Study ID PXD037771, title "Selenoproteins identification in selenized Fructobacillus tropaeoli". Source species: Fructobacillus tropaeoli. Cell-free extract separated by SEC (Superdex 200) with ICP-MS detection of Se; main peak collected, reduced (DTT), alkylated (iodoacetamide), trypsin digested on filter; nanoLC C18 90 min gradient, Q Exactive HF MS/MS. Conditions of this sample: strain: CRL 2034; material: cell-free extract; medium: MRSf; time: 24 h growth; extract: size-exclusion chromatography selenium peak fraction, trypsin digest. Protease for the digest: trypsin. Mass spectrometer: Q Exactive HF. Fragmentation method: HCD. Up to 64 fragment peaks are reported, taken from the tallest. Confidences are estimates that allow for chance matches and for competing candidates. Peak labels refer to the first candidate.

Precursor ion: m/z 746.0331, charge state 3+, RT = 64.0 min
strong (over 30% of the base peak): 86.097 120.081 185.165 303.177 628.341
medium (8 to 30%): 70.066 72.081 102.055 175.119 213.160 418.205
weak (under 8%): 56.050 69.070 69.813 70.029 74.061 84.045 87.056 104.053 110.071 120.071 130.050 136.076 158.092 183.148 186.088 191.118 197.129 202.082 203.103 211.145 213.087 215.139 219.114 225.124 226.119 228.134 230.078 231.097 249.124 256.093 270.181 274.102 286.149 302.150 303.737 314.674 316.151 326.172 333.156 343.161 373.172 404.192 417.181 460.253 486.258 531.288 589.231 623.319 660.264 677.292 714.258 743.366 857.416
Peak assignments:
* 86.097 = imm(L/I)
* 120.081 = imm(F)
* 303.177 = y2
* 185.165 = a2
* 628.341 = y5
* 72.081 = imm(V)
* 213.160 = b2
* 102.055 = imm(E)
* 70.066 = imm(P)
* 175.119 = y1
* 418.205 = y3
* 74.061 = imm(T)
* 231.097 = internal TE
* 87.056 = imm(N)
* 84.045 = imm(E-H2O)
* 183.148 = internal PI-CO
* 743.366 = y6
* 186.088 = internal AN
* 228.134 = internal LN
* 531.288 = y4
* 286.149 = y2-NH3
* 326.172 = internal DPI
* 213.087 = internal DP
* 274.102 = internal GSE
* 230.078 = internal ND
* 203.103 = internal TE-CO
* 343.161 = internal LND
* 270.181 = b3
* 314.674 = y5 2+
* 857.416 = y7
* 158.092 = y1-NH3
* 333.156 = internal FAN
* 256.093 = internal GSE-H2O
* 249.124 = internal FT
* 219.114 = internal FA
* 486.258 = b5
* 191.118 = internal FA-CO
* 373.172 = internal VGSE
* 202.082 = internal ND-CO
* 404.192 = internal FANA
* 211.145 = internal PI
Interpretation: IVGSEFANAFTELNDPIDQR (99%)
Modified residues: none; Formula: C98H150N26O34; Monoisotopic mass: 2235.0808 Da; Intensity explained: 91%; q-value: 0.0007; From protein: Lysine--tRNA ligase (lysS, A0ABN9YSJ0); Position in protein: 409-428; Species: Fructobacillus tropaeoli; Specificity: one end was not made by the enzyme